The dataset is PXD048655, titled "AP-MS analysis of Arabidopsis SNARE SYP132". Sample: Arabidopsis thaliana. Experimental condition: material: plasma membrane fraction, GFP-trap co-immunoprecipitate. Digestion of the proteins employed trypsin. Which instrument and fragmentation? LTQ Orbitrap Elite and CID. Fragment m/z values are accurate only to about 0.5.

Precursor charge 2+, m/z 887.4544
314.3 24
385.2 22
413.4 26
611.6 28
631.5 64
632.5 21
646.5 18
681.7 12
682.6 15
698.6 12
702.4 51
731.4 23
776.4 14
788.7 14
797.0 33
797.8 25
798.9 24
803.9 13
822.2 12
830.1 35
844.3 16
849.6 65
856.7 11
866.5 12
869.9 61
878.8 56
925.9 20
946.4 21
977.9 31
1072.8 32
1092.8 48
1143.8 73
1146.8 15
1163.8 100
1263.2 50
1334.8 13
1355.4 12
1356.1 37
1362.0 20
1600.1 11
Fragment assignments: 1163.8 y11; 1143.8 b11; 849.6 y8; 631.5 y6; 878.8 precursor-H2O++; 702.4 y7; 1092.8 y10; 1356.1 b13; 1072.8 b10; 977.9 y9; 611.6 b6; 413.4 b4; 314.3 b3; 731.4 y14++; 385.2 a4; 632.5 y6 iso1; 1362.0 y13; 925.9 b9; 682.6 b7; 1146.8 y11-NH3; 788.7 y15++; 681.7 y13++; 1600.1 a16
First choice: PTDVVVADKFAPDANSK, probability 0.99
Precursor error: -0.1 ppm
Backbone bonds with an ion: 10 of 16
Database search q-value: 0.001
Organism: Arabidopsis thaliana
Residues the ladder does not order: P1-T2, P12-D13, A14-K17